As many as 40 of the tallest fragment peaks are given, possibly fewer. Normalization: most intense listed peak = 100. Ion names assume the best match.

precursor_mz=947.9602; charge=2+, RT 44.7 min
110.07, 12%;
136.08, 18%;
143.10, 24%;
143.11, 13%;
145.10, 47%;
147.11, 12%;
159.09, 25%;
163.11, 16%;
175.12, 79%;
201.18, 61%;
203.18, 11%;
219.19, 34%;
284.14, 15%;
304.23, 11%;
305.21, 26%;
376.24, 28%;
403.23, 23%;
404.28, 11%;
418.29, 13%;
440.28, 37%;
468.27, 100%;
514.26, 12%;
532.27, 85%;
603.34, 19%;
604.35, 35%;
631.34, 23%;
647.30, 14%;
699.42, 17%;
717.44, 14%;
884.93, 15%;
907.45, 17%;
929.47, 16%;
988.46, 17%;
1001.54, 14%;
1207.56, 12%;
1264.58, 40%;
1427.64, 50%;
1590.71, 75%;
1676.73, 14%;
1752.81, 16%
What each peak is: 175.12 (y_1); 403.23 (y_3); 532.27 (y_4); 647.30 (y_5); 907.45 (y_7); 1207.56 (y_10); 1264.58 (y_11); 1427.64 (y_12); 468.27 (b_1); 631.34 (b_2); 988.46 (b_6); 514.26 (y_4-H2O); 440.28 (a_1); 603.34 (a_2); 136.08 (Y immonium)
Peptide: (itraq8)-YYGGNEFIDEVER (prob. 99%)
Mods: an iTRAQ 8-plex tag on the N-terminus
Chemical formula: C78[13C]7H123N20[15N]O28
Error: +0.4 ppm
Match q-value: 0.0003
Taxon: Penaeus vannamei
Observed mass: 1893.906 Da

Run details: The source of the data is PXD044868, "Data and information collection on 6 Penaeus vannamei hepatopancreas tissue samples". Derived from Penaeus vannamei. Experimental condition: material: hepatopancreas; treatment: white spot syndrome virus infection; time: 12 h post infection. Digestion: trypsin. Mass spectrometer: Q Exactive HF.